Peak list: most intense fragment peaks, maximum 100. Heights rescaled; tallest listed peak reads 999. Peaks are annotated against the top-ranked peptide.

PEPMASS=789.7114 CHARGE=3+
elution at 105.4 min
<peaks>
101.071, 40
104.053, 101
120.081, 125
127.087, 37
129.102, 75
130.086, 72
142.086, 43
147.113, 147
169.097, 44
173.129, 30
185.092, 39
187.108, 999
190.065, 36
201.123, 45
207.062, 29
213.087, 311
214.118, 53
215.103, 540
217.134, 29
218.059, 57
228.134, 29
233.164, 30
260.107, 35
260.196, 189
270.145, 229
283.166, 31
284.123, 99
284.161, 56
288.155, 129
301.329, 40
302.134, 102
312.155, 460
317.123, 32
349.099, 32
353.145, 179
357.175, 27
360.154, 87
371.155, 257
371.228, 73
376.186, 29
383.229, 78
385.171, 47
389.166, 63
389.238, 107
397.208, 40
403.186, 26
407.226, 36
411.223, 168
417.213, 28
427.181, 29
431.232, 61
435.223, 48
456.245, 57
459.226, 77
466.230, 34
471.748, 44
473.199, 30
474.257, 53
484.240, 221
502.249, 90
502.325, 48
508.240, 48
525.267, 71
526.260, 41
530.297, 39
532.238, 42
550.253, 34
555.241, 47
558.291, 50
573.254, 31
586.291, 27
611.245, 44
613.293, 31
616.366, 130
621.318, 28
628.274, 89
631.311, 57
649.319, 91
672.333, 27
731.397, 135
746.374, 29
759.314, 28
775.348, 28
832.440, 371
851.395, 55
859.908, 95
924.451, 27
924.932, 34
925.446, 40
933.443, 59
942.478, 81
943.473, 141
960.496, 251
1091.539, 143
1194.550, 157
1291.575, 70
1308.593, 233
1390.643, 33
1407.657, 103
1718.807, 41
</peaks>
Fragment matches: immonium Q = 101.07; immonium M = 104.05; immonium F = 120.08; y1-H2O = 129.10; y1-NH3 = 130.09; y1 = 147.11; int(SL-CO) = 173.13; int(PD-CO) = 185.09; a2 = 187.11; int(NC-CO) = 190.07; int(SL) = 201.12; int(PD) = 213.09; int(VN) = 214.12; b2 = 215.10; int(NC) = 218.06; int(NL) = 228.13; int(MQ) = 260.11; y2 = 260.20; int(SSL-H2O) = 270.15; b3-H2O = 284.12; int(SSL) = 288.16; b3 = 302.13; int(PDV) = 312.16; int(NCM) = 349.10; int(NLE) = 357.18; int(FPD) = 360.15; b4-H2O = 371.16; y3-H2O = 371.23; b4 = 389.17; y3 = 389.24; int(PDVV) = 411.22; int(SSLF) = 435.22; int(FPDV) = 459.23; y8-H2O++ = 471.75; a5 = 474.26; b5-H2O = 484.24; b5 = 502.25; y4 = 502.33; int(PDVVN) = 525.27; y5 = 616.37; int(PDVVNC) = 628.27; b6-H2O = 631.31; b6 = 649.32; y6 = 731.40; b7 = 746.37; y7 = 832.44; y15-NH3++ = 851.40; y15++ = 859.91; y16-NH3++ = 924.93; y16++ = 933.44; y8-NH3 = 943.47; y8 = 960.50; y9 = 1091.54; y10 = 1194.55; y11-NH3 = 1291.58; y11 = 1308.59; y12-NH3 = 1390.64; y12 = 1407.66; y15 = 1718.81
Putative peptide: DVSSLFPDVVNCMQTDNLELK (prob. 0.99)
Modifications: none
Chemical formula: C101H163N25O36S2
Precursor error: -0.4 ppm
Bond coverage: 18 of 20
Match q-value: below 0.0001
Protein: AP-2 complex subunit beta (Ap2b1, Q9DBG3)
Residues: 46-66
Organism: Mus musculus
Measured neutral mass: 2366.112 Da
Order taken from the database: D1-V2, D8-V9

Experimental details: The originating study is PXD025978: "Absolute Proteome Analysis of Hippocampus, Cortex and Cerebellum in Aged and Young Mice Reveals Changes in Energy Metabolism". Sample from Mus musculus. Sample details: strain: C57BL/10J; extract: SDS lysate, MED FASP LysC and trypsin digest. The proteins had been digested by trypsin. These are HCD spectra acquired on Q Exactive HF.